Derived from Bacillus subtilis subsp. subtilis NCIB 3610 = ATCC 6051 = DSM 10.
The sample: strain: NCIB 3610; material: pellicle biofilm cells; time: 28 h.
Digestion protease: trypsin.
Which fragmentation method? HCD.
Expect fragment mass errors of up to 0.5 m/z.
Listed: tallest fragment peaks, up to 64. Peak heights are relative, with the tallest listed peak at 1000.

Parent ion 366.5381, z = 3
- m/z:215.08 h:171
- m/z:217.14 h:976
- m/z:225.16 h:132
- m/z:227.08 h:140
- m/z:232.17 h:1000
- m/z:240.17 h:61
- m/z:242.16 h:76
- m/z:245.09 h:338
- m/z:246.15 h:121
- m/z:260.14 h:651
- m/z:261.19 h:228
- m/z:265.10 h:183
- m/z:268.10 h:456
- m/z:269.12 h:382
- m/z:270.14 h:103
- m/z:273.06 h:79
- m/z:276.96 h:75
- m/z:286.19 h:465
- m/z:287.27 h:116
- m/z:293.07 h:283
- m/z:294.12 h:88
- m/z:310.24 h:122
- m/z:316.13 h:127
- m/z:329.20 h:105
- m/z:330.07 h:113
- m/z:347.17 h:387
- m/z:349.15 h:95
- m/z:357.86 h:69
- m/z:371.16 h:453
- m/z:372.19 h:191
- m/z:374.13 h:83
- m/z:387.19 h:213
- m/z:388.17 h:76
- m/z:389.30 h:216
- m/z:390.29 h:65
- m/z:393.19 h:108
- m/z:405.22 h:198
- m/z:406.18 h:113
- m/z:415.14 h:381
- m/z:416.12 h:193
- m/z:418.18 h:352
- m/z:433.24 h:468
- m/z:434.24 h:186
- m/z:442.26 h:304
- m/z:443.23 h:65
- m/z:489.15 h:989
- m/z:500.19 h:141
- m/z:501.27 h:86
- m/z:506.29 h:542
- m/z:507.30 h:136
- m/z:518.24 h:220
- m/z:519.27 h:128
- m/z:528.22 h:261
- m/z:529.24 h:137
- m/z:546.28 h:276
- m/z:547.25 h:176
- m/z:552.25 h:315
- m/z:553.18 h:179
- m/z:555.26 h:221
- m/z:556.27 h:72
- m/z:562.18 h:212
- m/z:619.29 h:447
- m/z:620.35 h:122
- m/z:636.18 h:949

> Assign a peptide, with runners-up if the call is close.
ERFLYELK
Confidence in the match: confident
Other candidates: none in contention

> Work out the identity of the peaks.
b3^2 (217.14), y2-H2O (242.16), y2 (260.14), b2 (286.19), y3 (389.30), y3 isotope (390.29), a3 (405.22), b3 (433.24), b3 isotope (434.24), b4 (546.28), y4 (552.25)

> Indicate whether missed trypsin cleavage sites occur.
Total missed: 1 (after R2).